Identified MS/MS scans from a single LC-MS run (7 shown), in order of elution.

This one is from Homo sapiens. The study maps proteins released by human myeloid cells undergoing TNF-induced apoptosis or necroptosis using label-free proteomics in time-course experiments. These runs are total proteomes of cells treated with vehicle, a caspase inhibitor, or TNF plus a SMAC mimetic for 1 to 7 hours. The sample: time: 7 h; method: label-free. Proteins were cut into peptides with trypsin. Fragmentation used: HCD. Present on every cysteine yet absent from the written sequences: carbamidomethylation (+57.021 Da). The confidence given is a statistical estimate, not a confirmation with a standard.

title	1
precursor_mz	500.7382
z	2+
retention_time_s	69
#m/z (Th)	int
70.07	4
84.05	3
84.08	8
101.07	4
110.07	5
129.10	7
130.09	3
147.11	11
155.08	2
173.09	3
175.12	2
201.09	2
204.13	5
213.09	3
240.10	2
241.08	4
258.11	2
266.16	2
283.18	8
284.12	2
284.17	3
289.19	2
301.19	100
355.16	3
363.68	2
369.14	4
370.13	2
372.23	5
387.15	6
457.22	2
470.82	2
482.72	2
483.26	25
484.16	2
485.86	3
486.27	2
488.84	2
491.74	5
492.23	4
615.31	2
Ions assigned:
y1 +K 147.11
y2 +H 284.17
y4 +TT 486.27
y5 +E 615.31
b2 +QE 258.11
y1-18 129.10
y1-17 130.09
y2-18 266.16
y6-17(2+) 363.68
b2-18 240.10
b2-17 241.08
b3-17 369.14
a1 101.07
p-18(2+) 491.74
p-17(2+) 492.23
EQE internal 387.15
Imm-E-18 84.05
Imm-K-17 84.08
Imm-H 110.07
Hits:
1) QEQETTHK	high
Intensity explained: 31%; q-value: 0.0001

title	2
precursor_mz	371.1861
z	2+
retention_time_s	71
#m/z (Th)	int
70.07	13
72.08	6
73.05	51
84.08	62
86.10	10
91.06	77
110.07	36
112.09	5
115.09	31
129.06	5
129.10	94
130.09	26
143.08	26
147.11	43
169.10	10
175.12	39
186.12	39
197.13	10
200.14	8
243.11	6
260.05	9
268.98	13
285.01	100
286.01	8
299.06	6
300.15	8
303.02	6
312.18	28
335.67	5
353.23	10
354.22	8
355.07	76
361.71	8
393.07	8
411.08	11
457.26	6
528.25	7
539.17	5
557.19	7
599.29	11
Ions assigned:
y1 +R 175.12
y2 +H 312.18
y4 +TD 528.25
y5 +A 599.29
y5(2+) 300.15
y6(2+) +A 335.67
b2 +AA 143.08
a2 115.09
a3 186.12
Imm-H 110.07
Imm-R-17 112.09
Hits:
1) AAATDHR	high
Intensity explained: 25%; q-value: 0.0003

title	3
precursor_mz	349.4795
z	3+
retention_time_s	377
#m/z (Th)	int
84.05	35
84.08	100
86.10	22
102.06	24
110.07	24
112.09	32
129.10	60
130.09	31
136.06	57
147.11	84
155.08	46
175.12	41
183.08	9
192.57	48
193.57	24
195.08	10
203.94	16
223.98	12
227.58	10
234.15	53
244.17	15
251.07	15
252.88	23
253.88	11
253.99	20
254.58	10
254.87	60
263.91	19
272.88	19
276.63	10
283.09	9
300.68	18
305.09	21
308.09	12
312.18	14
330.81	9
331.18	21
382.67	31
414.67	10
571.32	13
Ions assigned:
y1 +R 175.12
y2 +H 312.18
y4-18(2+) 276.63
y6-18(2+) 414.67
b2-18 183.08
a1 102.06
Imm-E-18 84.05
Imm-H 110.07
Imm-R-17 112.09
Hits:
1) EAEM(ox)EEHR	fairly high
Intensity explained: 18%; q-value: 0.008

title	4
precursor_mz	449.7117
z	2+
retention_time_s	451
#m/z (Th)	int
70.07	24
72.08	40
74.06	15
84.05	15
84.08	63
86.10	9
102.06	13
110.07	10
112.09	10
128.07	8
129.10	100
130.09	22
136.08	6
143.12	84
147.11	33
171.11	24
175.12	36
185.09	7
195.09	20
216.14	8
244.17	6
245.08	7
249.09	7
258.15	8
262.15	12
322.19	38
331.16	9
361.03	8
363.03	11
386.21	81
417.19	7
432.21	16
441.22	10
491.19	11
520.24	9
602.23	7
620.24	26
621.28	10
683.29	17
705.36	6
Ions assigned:
y1 +K 147.11
y5 683.29
b2 +SK 216.14
b3 +D 331.16
y1-18 129.10
y1-17 130.09
y2-18 258.15
Imm-E-18 84.05
Imm-K-17 84.08
Imm-E 102.06
Imm-Y 136.08
Hits:
1) SKDEYEK	fairly high
Intensity explained: 35%; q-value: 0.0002

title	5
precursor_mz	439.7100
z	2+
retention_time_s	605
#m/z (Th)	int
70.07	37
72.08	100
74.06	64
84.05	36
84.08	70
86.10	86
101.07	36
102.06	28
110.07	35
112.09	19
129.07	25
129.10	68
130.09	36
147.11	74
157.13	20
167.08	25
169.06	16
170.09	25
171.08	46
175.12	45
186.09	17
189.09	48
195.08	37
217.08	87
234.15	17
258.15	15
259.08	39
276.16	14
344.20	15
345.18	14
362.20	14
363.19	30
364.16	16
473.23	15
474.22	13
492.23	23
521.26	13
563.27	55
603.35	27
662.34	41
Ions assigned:
y1 +K 147.11
y2 +E 276.16
y3 +S 363.19
y4 +E 492.23
y5 +A 563.27
y6 +V 662.34
b2 +TD 217.08
y1-18 129.10
y1-17 130.09
y2-18 258.15
y3-18 345.18
y4-18 474.22
a1 74.06
a2 189.09
Imm-V 72.08
Imm-E-18 84.05
Imm-K-17 84.08
Imm-E 102.06
Hits:
1) TDVAESEK	high
Intensity explained: 57%; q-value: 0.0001

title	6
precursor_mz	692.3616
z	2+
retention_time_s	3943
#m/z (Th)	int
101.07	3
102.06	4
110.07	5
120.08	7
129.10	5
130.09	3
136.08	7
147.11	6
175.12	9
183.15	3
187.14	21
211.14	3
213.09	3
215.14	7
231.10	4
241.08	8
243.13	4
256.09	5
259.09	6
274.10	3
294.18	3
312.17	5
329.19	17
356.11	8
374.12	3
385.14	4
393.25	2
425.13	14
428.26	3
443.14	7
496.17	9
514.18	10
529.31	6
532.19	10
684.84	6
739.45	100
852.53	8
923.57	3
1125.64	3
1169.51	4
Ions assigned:
y1 +R 175.12
y3 +PG 329.19
y4 +V 428.26
y5 +T 529.31
y7 +PI 739.45
y8 +I 852.53
y9 +A 923.57
y11 +DS 1125.64
b2 +EE 259.09
b3 +D 374.12
b5 +SA 532.19
y3-17 312.17
b2-18 241.08
b3-18 356.11
b4-18 443.14
b5-18 514.18
a2 231.10
IP-28 internal 183.15
IT-28 internal 187.14
IP internal 211.14
IT internal 215.14
DSA-18 internal 256.09
DSA internal 274.10
Hits:
1) EEDSAIPITVPGR	high
Intensity explained: 74%; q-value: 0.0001

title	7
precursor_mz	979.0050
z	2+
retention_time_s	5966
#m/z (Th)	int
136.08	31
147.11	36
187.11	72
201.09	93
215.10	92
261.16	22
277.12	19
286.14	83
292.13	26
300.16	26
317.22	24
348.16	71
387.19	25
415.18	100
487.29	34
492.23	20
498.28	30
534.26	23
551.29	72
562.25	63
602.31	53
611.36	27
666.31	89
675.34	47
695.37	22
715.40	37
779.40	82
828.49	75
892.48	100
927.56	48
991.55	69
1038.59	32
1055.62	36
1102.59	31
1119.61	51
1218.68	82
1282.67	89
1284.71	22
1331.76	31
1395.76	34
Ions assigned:
y1 +K 147.11
y3 +GL 317.22
y5 +SM(ox) 551.29
y6 +D 666.31
y7 +I 779.40
y8 +L 892.48
y9 +V 991.55
y10 +Q 1119.61
y11 +Y 1282.67
y12 +L 1395.76
b2 +DV 215.10
b3 +A 286.14
b4 +E 415.18
b5 +F 562.25
b6 +L 675.34
y5-64 487.29
y5-17 534.26
y6-64 602.31
y7-64 715.40
y8-64 828.49
y9-64 927.56
y10-64 1055.62
y10-17 1102.59
y11-64 1218.68
y12-64 1331.76
a2 187.11
a4 387.19
AE internal 201.09
FL internal 261.16
EF internal 277.12
YQ internal 292.13
VAE internal 300.16
AEF internal 348.16
Imm-Y 136.08
Hits:
1) DVAEFLYQVLIDSM(ox)GLK	high
Intensity explained: 92%; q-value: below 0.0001